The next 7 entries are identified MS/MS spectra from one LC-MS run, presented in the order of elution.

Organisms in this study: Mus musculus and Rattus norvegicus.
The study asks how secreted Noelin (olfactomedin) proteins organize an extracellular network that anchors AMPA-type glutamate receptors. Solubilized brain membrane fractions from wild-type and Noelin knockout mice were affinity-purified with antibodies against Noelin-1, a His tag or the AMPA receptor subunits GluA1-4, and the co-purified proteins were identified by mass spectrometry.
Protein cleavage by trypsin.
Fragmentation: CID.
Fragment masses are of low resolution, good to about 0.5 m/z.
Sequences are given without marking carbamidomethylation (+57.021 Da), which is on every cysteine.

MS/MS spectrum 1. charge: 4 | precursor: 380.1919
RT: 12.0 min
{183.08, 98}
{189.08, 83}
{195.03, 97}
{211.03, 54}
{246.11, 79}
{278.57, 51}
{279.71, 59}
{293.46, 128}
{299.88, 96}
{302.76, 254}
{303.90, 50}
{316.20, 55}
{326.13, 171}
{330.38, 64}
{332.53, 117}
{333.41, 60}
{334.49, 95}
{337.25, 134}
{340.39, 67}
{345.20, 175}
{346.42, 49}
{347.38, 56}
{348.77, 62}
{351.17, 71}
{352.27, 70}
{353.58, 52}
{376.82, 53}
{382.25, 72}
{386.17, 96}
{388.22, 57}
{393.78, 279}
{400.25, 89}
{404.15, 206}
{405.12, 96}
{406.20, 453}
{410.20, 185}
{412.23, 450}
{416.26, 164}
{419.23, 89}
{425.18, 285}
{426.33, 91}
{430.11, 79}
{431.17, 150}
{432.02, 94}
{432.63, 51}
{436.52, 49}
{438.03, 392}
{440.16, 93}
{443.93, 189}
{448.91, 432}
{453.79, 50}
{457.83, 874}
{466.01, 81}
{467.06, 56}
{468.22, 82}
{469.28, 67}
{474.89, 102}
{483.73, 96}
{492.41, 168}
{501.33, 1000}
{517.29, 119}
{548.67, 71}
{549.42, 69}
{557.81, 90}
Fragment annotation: 412.23 = y3 | 393.78 = y7++ | 457.83 = y8++ | 501.33 = y9++ | 557.81 = y10++ | 189.08 = b2 | 404.15 = b4 | 517.29 = b5 | 386.17 = b4-H2O
Plausible peptides:
1) STSQLSQTESGHKK 0.99
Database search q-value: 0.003 | Measured neutral mass: 1516.738 Da | Residues whose order the peaks leave open: S1-T2, S3-Q4, T8-G11, H12-K14

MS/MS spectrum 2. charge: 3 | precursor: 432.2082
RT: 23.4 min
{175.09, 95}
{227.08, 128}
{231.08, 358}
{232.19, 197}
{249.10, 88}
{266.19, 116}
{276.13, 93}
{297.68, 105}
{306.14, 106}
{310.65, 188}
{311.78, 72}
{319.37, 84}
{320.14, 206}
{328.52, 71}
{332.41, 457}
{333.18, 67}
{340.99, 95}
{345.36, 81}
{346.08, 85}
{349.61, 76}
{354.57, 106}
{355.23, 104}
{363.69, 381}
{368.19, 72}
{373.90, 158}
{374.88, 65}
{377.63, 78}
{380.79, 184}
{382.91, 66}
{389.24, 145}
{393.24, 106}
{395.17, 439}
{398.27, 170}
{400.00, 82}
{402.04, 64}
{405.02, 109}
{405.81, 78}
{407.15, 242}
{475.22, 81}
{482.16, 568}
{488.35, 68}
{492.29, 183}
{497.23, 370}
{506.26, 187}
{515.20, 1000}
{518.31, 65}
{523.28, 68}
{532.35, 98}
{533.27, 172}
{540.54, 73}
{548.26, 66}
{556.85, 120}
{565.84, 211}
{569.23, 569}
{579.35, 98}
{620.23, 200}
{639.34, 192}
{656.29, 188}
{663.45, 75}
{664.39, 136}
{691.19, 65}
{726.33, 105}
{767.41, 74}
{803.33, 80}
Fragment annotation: 175.09 = y1 | 232.19 = y2 | 395.17 = y3 | 482.16 = y4 | 569.23 = y5 | 656.29 = y6 | 803.33 = y7 | 515.20 = y9++ | 266.19 = b2 | 492.29 = b4 | 639.34 = b5 | 726.33 = b6 | 363.69 = b6++ | 407.15 = b7++ | 532.35 = b9++ | 249.10 = b2-NH3 | 475.22 = b4-NH3 | 398.27 = b7-H2O++ | 523.28 = b9-H2O++
Plausible peptides:
1) KHPEFSSSYGR 0.99
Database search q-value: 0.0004 | Measured neutral mass: 1293.603 Da | Residues whose order the peaks leave open: K1-H2, P3-E4

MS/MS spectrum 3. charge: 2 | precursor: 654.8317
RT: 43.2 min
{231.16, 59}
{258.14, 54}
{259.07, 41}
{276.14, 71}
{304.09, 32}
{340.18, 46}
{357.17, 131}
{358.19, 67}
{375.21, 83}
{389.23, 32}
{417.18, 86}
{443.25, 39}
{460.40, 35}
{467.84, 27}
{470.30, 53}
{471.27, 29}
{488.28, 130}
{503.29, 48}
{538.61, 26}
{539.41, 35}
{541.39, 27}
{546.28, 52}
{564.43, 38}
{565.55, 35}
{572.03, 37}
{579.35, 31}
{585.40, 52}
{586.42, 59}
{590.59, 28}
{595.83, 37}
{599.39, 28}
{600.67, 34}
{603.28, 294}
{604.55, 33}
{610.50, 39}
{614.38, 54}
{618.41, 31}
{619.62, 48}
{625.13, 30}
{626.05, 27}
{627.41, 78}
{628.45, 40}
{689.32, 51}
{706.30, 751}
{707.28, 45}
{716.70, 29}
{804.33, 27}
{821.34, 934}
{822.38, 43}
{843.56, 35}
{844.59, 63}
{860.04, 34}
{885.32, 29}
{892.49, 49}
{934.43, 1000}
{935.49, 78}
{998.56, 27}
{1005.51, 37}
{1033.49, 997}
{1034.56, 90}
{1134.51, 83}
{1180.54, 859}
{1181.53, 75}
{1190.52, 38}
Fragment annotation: 304.09 = y2 | 417.18 = y3 | 546.28 = y4 | 706.30 = y5 | 821.34 = y6 | 934.43 = y7 | 1033.49 = y8 | 1180.54 = y9 | 276.14 = b2 | 375.21 = b3 | 488.28 = b4 | 603.28 = b5 | 892.49 = b7 | 1005.51 = b8 | 1134.51 = b9 | 689.32 = y5-NH3 | 804.33 = y6-NH3 | 258.14 = b2-H2O | 357.17 = b3-H2O | 470.30 = b4-H2O | 585.40 = b5-H2O | 460.40 = a4 | 707.28 = y5 isotope | 822.38 = y6 isotope | 935.49 = y7 isotope | 1034.56 = y8 isotope | 1181.53 = y9 isotope
Plausible peptides:
1) KFVIDCEIER 0.99
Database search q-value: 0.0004 | Measured neutral mass: 1307.649 Da | Residues whose order the peaks leave open: none

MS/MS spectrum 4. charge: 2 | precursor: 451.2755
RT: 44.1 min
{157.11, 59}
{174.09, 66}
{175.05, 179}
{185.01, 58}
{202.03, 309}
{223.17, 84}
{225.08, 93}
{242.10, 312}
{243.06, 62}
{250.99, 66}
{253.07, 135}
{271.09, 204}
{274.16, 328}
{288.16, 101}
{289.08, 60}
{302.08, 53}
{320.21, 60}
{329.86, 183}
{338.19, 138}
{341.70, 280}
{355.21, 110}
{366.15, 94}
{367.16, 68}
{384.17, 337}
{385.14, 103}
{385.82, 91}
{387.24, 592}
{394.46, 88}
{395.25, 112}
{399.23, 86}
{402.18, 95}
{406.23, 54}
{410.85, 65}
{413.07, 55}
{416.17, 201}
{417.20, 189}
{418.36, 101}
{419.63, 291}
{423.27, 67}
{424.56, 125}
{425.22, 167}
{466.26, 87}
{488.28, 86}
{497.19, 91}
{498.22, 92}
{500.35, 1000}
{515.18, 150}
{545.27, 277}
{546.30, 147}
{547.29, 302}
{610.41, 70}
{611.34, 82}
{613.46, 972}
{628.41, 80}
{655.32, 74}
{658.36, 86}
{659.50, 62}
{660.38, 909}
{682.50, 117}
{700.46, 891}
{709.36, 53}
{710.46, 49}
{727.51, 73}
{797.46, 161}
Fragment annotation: 175.05 = y1 | 274.16 = y2 | 387.24 = y3 | 500.35 = y4 | 613.46 = y5 | 700.46 = y6 | 394.46 = y7++ | 202.03 = b2 | 289.08 = b3 | 402.18 = b4 | 515.18 = b5 | 628.41 = b6 | 727.51 = b7 | 157.11 = y1-H2O | 185.01 = b2-NH3 | 271.09 = b3-H2O | 384.17 = b4-H2O | 497.19 = b5-H2O | 498.22 = b5-NH3 | 610.41 = b6-H2O | 611.34 = b6-NH3 | 709.36 = b7-H2O | 174.09 = a2
Plausible peptides:
1) NSSLLLVR 0.99
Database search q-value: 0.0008 | Measured neutral mass: 900.536 Da | Residues whose order the peaks leave open: none

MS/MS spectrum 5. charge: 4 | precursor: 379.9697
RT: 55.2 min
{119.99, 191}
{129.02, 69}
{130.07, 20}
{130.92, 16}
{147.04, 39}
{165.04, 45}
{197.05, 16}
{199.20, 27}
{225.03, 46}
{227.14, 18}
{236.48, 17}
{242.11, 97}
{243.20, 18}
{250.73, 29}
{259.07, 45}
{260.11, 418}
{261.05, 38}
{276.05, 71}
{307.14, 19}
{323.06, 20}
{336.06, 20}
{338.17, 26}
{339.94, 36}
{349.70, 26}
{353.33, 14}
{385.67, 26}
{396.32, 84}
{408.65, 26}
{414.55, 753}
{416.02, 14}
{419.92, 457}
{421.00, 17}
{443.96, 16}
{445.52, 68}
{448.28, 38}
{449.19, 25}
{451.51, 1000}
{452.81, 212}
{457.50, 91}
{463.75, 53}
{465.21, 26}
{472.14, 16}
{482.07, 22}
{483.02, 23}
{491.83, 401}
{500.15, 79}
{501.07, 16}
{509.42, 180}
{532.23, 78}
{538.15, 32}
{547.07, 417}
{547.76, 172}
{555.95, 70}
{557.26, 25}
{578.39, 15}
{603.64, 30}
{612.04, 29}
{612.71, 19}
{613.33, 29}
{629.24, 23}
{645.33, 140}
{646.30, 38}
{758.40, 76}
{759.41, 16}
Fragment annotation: 147.04 = y1 | 260.11 = y2 | 396.32 = y6++ | 452.81 = y7++ | 509.42 = y8++ | 414.55 = y10+++ | 276.05 = b2 | 500.15 = b4 | 613.33 = b5 | 629.24 = b10++ | 129.02 = y1-H2O | 242.11 = y2-H2O | 419.92 = b10+++ or b7++ | 457.50 = y11+++ or b11+++ | 119.99 = Imm-F | 501.07 = b4 isotope
Plausible peptides:
1) FQSHIIIRFDLK 0.99
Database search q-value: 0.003 | Measured neutral mass: 1515.850 Da | Residues whose order the peaks leave open: F1-Q2, S3-H4, I7-D10

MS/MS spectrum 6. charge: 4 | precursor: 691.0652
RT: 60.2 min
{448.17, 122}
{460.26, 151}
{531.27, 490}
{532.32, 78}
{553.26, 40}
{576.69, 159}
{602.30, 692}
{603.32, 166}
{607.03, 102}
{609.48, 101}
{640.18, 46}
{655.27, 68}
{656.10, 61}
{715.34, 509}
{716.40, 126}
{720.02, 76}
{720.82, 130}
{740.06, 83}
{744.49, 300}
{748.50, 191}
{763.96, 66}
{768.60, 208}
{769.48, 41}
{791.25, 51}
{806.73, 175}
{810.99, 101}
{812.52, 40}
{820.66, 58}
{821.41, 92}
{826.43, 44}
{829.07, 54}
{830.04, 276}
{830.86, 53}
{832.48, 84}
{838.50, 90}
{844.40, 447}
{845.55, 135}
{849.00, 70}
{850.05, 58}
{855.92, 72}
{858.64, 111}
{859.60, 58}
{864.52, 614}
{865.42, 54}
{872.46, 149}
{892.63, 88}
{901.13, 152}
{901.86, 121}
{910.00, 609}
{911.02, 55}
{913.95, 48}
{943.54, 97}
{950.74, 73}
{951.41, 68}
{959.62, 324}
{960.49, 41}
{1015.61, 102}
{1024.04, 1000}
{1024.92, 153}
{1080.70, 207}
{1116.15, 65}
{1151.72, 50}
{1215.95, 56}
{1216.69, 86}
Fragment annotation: 460.26 = y4 | 531.27 = y5 | 602.30 = y6 | 715.34 = y7 | 844.40 = y8 | 943.54 = y9 | 655.27 = b11++ | 748.50 = b13++ | 830.04 = b14++ | 910.00 = b15++ | 959.62 = b16++ | 1024.04 = b17++ | 1080.70 = b18++ | 1116.15 = b19++ | 1215.95 = b21++ | 826.43 = y8-H2O | 532.32 = y5 isotope | 603.32 = y6 isotope | 716.40 = y7 isotope | 845.55 = y8 isotope
Plausible peptides:
1) NANQFEGNDRYEGYCVELAAEIAK 0.99
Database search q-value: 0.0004 | Measured neutral mass: 2760.232 Da | Residues whose order the peaks leave open: N1-Y11, E12-G13, I22-K24

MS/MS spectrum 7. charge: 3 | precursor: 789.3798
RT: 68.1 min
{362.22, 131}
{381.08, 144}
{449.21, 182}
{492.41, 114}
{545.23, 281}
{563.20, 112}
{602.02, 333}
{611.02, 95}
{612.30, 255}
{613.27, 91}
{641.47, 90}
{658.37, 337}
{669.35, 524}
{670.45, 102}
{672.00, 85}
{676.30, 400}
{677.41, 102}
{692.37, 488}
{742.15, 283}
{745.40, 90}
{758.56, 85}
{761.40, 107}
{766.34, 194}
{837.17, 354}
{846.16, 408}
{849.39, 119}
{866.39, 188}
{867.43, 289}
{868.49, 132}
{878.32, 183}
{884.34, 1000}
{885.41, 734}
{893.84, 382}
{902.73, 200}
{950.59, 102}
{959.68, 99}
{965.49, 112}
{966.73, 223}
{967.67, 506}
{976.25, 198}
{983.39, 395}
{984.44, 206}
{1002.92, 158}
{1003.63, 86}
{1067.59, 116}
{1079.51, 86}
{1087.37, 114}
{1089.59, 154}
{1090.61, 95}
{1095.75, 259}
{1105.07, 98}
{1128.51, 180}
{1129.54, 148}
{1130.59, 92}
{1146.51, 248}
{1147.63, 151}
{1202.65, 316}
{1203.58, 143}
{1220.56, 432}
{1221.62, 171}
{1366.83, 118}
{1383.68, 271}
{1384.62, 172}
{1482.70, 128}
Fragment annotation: 362.22 = y4 | 449.21 = y5 | 612.30 = y6 | 669.35 = y7 | 884.34 = y9 | 983.39 = y10 | 492.41 = y10++ | 1146.51 = y11 | 846.16 = y16++ | 902.73 = y17++ | 976.25 = y18++ | 563.20 = b6 | 676.30 = b7 | 1220.56 = b12 | 611.02 = b12++ | 1383.68 = b13 | 692.37 = b13++ | 1482.70 = b14 | 742.15 = b14++ | 849.39 = b16++ | 959.68 = b18++ | 766.34 = y8-NH3 | 866.39 = y9-H2O | 1128.51 = y11-H2O | 672.00 = y13-H2O++ | 658.37 = b7-H2O | 602.02 = b12-H2O++ | 950.59 = b18-H2O++ | 761.40 = a8 | 545.23 = b6-H2O or b11-H2O++ | 613.27 = y6 isotope | 670.45 = y7 isotope | 677.41 = b7 isotope | 984.44 = y10 isotope | 1129.54 = y11-H2O isotope | 1147.63 = y11 isotope | 1221.62 = b12 isotope | 1384.62 = b13 isotope
Plausible peptides:
1) SAGEAFIICGTLYVTNGYSGGTK 0.90
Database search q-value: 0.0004 | Measured neutral mass: 2365.118 Da | Residues whose order the peaks leave open: S1-A5, I8-L12, T15-N16, G20-K23